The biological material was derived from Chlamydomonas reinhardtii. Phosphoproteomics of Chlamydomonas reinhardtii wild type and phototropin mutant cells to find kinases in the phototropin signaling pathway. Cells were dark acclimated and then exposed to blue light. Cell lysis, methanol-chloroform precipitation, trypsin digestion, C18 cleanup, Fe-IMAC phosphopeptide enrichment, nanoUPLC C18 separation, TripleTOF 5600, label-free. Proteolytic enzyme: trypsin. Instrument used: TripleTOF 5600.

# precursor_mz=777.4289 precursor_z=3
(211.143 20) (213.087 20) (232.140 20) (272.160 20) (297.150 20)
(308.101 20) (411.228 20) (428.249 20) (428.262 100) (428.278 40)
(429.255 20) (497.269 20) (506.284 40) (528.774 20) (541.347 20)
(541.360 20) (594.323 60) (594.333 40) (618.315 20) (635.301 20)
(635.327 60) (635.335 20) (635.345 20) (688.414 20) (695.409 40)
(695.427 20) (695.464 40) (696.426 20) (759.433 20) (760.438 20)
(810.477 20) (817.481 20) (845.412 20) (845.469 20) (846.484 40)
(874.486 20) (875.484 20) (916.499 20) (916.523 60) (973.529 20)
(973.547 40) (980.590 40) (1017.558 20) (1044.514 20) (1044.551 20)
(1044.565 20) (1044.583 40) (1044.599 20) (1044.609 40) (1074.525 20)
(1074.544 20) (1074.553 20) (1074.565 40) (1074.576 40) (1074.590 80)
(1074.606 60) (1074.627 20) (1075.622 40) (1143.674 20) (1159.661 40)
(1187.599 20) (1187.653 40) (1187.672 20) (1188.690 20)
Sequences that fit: {"RSVYEPLATGLVAVDAM(+15.99)IPVGR": "strong"}
Mass error: +7.9 ppm; Explained intensity: 26%; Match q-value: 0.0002; Precursor neutral mass: 2329.265 Da
Explained peaks: y2 232.140; y4 428.262; y5 541.347; y7 759.433; y9 973.529; y10 1044.551; b5 635.327; b8 916.499; b10 1074.553; b11 1187.653; b11^2 594.323; y4-NH3 411.228; b10-H2O^2 528.774; b12-NH3^2 635.345; int. TGL 272.160